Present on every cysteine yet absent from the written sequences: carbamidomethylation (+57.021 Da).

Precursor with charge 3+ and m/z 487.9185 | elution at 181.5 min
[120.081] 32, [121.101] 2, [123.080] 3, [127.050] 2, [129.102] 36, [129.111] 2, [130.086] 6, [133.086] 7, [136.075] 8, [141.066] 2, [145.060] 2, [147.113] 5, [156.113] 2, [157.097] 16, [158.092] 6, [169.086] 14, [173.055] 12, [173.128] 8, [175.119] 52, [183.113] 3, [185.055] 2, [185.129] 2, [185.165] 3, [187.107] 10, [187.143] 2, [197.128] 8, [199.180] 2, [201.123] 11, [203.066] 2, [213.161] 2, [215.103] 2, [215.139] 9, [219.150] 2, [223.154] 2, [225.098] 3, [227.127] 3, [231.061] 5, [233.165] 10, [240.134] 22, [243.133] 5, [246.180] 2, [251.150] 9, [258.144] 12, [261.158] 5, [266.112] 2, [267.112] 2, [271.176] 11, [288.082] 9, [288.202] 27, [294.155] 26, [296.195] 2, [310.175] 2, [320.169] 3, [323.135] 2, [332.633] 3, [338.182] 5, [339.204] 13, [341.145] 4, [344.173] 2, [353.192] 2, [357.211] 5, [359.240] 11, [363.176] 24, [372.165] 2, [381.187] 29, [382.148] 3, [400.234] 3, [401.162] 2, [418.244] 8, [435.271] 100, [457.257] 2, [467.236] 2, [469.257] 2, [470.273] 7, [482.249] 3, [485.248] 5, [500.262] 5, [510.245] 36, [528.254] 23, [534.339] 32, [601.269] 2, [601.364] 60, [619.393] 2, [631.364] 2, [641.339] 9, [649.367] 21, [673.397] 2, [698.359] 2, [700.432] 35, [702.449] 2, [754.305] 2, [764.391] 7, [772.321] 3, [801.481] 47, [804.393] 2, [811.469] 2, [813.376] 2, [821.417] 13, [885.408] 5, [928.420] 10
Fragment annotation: {"175.12": "y1 +R", "288.20": "y2 +L", "435.27": "y3 +F", "534.34": "y4 +V", "649.37": "y5 +D", "764.39": "y6 +D", "821.42": "y7 +G", "157.10": "b1 +[Carbamyl]-L", "294.16": "b2 +H", "381.19": "b3 +S", "528.25": "b4 +F", "641.34": "b5 +L", "698.36": "b6 +G", "928.42": "b8 +DD", "158.09": "y1-NH3", "271.18": "y2-NH3", "418.24": "y3-NH3", "804.39": "y7-NH3", "363.18": "b3-H2O", "510.25": "b4-H2O", "129.10": "a1", "353.19": "a3", "500.26": "a4", "482.25": "p-NH3 3+", "145.06": "internal-GD-CO", "173.06": "internal-GD", "187.11": "internal-DV-CO", "203.07": "internal-DD-CO", "215.10": "internal-DV", "225.10": "internal-HS", "231.06": "internal-DD", "233.17": "internal-FL-CO", "261.16": "internal-FL", "288.08": "internal-GDD", "372.17": "internal-HSF", "485.25": "internal-HSFL", "120.08": "Imm-F"}
Likeliest peptide: [Carbamyl]-LHSFLGDDVFLR (99%)
PTMs: carbamylation on the N-terminus
Mass error: -5.2 ppm
Protein: Glycogen phosphorylase, liver form (PYGL, P06737)
Taxon: Homo sapiens
Observed mass: 1460.734 Da
Stretches of unproven order: none

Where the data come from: Species: Homo sapiens. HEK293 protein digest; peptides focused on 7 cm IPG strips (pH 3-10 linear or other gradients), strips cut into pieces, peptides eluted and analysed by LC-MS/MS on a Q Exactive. Conditions of this sample: run type: fraction series; strain: HEK293; material: cells; dose: 250 µg peptide; fraction: 02. Proteins were cut into peptides with trypsin. The technique used to fragment the peptides was HCD.